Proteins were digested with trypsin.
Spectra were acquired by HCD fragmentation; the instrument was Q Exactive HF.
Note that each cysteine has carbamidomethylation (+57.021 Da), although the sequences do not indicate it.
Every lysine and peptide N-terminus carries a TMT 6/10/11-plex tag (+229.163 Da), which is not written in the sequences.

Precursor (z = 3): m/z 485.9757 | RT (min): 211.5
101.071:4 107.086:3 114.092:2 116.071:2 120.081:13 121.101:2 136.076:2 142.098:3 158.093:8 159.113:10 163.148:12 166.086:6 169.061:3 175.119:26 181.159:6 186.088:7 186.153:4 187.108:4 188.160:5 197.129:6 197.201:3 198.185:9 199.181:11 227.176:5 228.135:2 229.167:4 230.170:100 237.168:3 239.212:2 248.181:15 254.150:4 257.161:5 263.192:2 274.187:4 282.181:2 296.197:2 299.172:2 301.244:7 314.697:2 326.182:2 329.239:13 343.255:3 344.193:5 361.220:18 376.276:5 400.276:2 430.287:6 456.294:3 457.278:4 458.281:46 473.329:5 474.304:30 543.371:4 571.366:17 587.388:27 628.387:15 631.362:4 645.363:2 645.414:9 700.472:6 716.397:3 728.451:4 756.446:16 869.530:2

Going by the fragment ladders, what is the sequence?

The precursor has m/z 485.9757 and charge 3+, which gives a neutral mass of 1454.905 Da.

y ions in order from the C-terminus, measured from water plus a proton (19.018):
y1 175.119: +156.101 = R
y2 274.187: +99.068 = V
y3 361.220: +87.033 = S
y4 474.304: +113.084 = L/I
y5 587.388: +113.084 = L/I
y6 700.472: +113.084 = L/I
Subtracting the last y ion from MH+: 755.44 = unidentified residues

Series: b; read from: N-terminus; start: a proton (1.007):
b1 329.239: +328.232 = V with the terminal +229.16
b2 458.281: +129.042 = E
b3 571.366: +113.085 = L/I
b4 628.387: +57.021 = G
b5 756.446: +128.059 = Q
b6 869.530: +113.084 = L/I

The peptide that matches is VEIGQILLSVR, with a calculated mass of 1454.902 Da. Note that the steps do not separate L from I.

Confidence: 0.99
Matched peaks:
101.071: immonium Q
158.093: y1-NH3
159.113: internal-SV-CO
175.119: y1
186.088: internal-GQ
187.108: internal-SV
199.181: internal-IL-CO
227.176: internal-IL
230.170: tag ion
257.161: y2-NH3
274.187: y2
299.172: internal-IGQ
301.244: a1
329.239: b1
344.193: y3-NH3
361.220: y3
430.287: a2
456.294: y4-H2O
457.278: y4-NH3
458.281: b2
474.304: y4
543.371: a3
571.366: b3
587.388: y5
628.387: b4
700.472: y6
728.451: a5
756.446: b5
869.530: b6